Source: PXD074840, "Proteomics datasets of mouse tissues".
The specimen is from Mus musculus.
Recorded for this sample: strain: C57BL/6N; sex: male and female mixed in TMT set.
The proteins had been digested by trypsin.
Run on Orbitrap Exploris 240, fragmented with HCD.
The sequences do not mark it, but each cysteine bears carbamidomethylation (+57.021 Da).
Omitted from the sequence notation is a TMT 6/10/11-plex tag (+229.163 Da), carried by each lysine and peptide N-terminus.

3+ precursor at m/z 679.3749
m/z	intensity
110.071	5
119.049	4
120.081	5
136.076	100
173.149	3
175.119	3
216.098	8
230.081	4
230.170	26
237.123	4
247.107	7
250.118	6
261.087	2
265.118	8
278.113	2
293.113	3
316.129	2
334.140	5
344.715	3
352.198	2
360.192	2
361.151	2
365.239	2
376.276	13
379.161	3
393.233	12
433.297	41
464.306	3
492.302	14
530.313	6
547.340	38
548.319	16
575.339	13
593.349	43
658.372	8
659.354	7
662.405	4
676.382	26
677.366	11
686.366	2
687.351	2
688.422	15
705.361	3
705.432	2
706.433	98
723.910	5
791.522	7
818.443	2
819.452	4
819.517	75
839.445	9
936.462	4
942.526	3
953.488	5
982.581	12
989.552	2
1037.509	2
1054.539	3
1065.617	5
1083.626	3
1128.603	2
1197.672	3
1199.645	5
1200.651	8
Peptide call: YVTLIYTNYENGK [high]
Bonds covered: 12 of 12 | Source protein: Glutathione S-transferase P 1 (Gstp1, P19157) | Precursor neutral mass: 2035.103 Da
Peak identities: immonium Y at 136.076; internal TN at 216.098; intact tag at 230.170; internal YT-CO at 237.123; internal YT-H2O at 247.107; internal NY-CO at 250.118; internal YT at 265.118; internal NY at 278.113; internal YE at 293.113; internal YTN-H2O at 361.151; a1 at 365.239; y1 at 376.276; internal YTN at 379.161; b1 at 393.233; y2 at 433.297; a2 at 464.306; b2 at 492.302; y3-NH3 at 530.313; y3 at 547.340; b3-H2O at 575.339; b3 at 593.349; y4-H2O at 658.372; y4-NH3 at 659.354; y4 at 676.382; b4-H2O at 688.422; b4 at 706.433; a5 at 791.522; b5 at 819.517; y5 at 839.445; y6-NH3 at 936.462; y6 at 953.488; b6 at 982.581; y7-NH3 at 1037.509; y7 at 1054.539; b7-H2O at 1065.617; b7 at 1083.626; b8 at 1197.672